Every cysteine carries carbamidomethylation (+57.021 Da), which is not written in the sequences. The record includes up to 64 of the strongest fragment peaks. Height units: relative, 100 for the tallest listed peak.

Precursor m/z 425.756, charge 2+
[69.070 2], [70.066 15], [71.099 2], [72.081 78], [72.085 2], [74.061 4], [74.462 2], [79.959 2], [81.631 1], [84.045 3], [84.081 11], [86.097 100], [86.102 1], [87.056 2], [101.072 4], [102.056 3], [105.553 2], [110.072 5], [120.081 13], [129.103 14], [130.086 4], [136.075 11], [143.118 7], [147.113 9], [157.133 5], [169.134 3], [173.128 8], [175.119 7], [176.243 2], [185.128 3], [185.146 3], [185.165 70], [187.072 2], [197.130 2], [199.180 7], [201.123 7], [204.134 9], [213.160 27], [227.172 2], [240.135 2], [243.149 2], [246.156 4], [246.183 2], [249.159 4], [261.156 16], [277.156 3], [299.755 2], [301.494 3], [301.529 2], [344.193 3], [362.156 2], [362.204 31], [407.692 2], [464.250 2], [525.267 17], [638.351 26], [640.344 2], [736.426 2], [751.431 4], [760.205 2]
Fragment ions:
- 72.081: immonium V
- 74.061: immonium T
- 84.081: immonium K-17
- 86.097: immonium L/I
- 129.103: y1-18
- 130.086: y1-17
- 136.075: immonium Y
- 147.113: y1
- 185.165: a2
- 204.134: y2
- 213.160: b2
- 249.159: LY-28 internal
- 261.156: y3
- 277.156: LY internal
- 344.193: y4-18
- 362.204: y4
- 525.267: y5
- 638.351: y6
- 751.431: y7
Candidates, best first: {"VLLYTGGK": 0.99}
Elemental formula: C40H67N9O11 | Calculated monoisotopic mass: 849.4960 Da | Intensity explained: 75% | Backbone bonds with an ion: 7 of 7 | Neutral mass: 849.497 Da | Order taken from the database: none

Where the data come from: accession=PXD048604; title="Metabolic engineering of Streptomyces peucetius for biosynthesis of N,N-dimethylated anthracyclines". Organism(s): Streptomyces peucetius subsp. caesius. For digestion, trypsin was used. The peptide ions were fragmented by HCD; the mass spectrometer was Q Exactive HF.